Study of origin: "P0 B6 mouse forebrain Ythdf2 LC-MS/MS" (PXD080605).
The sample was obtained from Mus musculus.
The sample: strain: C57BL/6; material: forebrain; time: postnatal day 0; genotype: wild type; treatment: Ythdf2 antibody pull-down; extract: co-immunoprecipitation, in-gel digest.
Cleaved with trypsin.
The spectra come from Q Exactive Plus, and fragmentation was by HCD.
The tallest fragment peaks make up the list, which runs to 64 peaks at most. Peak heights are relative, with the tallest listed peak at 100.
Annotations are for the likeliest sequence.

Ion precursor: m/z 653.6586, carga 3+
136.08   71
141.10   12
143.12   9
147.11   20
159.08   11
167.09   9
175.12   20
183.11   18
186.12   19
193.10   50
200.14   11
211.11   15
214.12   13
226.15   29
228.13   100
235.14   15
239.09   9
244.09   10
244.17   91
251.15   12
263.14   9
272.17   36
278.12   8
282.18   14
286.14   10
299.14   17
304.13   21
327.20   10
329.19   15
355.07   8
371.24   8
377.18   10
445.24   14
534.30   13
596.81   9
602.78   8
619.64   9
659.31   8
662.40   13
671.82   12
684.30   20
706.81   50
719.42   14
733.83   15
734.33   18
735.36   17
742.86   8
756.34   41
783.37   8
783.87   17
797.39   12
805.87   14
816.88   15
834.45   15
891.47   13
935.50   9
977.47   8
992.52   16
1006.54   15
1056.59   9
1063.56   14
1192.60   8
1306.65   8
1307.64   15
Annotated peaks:
Y immonium	136.08
y1	175.12
y3 2+	186.12
a2	200.14
b2-NH3	211.11
b2	228.13
y2	272.17
b3	327.20
y3	371.24
int NVY	377.18
y4	534.30
y10 2+	596.81
y12 2+	735.36
y13 2+	816.88
y6	834.45
y7	891.47
y8	992.52
y9	1063.56
y10	1192.60
y11	1306.65
Candidate: INVYYNEATGNK(cm)YVPR
How sure: 0.50
Neutral mass: 1957.954 Da